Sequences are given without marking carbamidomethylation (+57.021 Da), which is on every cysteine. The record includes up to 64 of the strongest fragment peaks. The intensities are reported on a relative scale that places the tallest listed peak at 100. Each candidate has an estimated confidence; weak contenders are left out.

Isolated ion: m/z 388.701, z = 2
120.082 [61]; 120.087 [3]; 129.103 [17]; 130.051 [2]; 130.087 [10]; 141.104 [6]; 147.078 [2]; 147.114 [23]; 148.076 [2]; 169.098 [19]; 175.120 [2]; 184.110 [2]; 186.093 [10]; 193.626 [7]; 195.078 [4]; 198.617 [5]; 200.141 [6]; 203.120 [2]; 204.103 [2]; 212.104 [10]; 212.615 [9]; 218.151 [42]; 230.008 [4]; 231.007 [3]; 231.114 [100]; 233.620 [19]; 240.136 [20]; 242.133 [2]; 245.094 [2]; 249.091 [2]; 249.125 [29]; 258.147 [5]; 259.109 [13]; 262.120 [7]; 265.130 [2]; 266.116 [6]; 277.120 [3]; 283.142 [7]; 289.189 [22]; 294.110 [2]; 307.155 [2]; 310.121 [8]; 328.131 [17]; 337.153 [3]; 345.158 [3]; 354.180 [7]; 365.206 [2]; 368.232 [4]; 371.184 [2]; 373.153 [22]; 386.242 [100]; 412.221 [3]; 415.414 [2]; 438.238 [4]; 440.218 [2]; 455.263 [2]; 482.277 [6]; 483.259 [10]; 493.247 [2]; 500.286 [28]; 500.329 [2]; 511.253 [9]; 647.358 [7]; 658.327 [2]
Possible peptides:
1) EFNPAAK, 0.99
Chemical formula: C35H53N9O11
Calculated monoisotopic mass: 775.3865 Da
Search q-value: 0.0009
Source protein: Ataxin-2-like protein (LOC113495904, A0A7E5VQT9)
Neutral mass: 775.387 Da
Stretches of unproven order: none
Identified fragments: 120.082: immonium F, 129.103: y1-H2O, 130.087: y1-NH3, 141.104: internal PA-CO, 147.114: y1, 169.098: internal PA, 184.110: internal NP-CO, 193.626: y4 2+, 200.141: y2-H2O, 212.104: internal NP, 218.151: y2, 240.136: internal PAA, 242.133: y5-NH3 2+, 249.125: a2, 259.109: b2-H2O, 262.120: internal FN, 277.120: b2, 283.142: internal NPA, 289.189: y3, 354.180: internal NPAA, 368.232: y4-H2O, 373.153: b3-H2O, 386.242: y4, 483.259: y5-NH3, 500.286: y5, 647.358: y6

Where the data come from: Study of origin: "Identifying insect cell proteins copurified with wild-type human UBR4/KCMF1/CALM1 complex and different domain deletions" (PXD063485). Sample species: Trichoplusia ni. Sample details: strain: High Five cells; material: purified recombinant human UBR4/KCMF1/CALM1 complex with copurified insect proteins; extract: HisTrap affinity and size-exclusion purification. The protease here was trypsin. The fragmentation method was HCD, and the measurements were made on Orbitrap Exploris 480.